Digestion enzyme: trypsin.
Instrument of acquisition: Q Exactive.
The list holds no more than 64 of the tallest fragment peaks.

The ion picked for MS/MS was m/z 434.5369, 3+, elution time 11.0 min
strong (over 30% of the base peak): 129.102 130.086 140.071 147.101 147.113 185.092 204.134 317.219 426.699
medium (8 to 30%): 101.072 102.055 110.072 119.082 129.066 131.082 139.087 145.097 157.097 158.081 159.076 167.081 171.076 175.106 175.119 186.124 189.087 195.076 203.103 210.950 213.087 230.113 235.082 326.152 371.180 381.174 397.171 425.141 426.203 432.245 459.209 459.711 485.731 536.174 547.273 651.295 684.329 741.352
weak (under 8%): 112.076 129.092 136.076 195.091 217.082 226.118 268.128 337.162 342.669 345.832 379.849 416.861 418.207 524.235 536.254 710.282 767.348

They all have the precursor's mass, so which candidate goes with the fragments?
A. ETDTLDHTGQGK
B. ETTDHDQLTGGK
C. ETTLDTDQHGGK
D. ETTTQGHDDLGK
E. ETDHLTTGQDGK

D

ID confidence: very strong
Peak identities: 101.072 [immonium Q], 102.055 [a1], 110.072 [immonium H], 129.102 [y1-H2O], 130.086 [y1-NH3], 147.113 [y1], 186.124 [y2-H2O], 203.103 [a2], 204.134 [y2], 213.087 [b2-H2O], 317.219 [y3], 342.669 [y6 2+], 371.180 [y7 2+], 425.141 [internal-GHDD], 426.203 [y8-H2O 2+], 426.699 [y8-NH3 2+], 432.245 [y4], 485.731 [y9 2+], 536.254 [y10 2+], 547.273 [y5], 684.329 [y6], 741.352 [y7]